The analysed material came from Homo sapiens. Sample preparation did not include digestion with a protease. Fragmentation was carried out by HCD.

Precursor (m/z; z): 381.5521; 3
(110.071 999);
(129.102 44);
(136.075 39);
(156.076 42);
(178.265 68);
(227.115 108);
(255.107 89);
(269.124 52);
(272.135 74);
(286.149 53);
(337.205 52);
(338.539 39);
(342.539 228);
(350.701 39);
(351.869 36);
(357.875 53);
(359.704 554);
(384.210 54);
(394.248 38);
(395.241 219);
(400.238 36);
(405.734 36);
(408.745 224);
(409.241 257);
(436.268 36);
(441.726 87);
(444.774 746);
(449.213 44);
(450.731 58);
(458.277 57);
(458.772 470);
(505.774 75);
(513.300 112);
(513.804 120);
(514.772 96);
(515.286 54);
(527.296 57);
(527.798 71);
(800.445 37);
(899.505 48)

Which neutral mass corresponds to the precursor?
It is 1141.634 Da, since (m/z − 1.00728) × 3 gives that value.

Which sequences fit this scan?
ERYIRVVHA
Assignment confidence: 99%

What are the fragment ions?
110.071 -> imm(H), 136.075 -> imm(Y), 227.115 -> y2+, 269.124 -> b2-NH3+, 286.149 -> b2+, 338.539 -> y8+++, 350.701 -> b5-H2O++, 359.704 -> b5++, 400.238 -> b6-H2O++, 409.241 -> b6++, 449.213 -> b3+, 458.772 -> b7++, 527.296 -> b8++, 527.798 -> b8++ isotope, 800.445 -> b6-NH3+, 899.505 -> b7-NH3+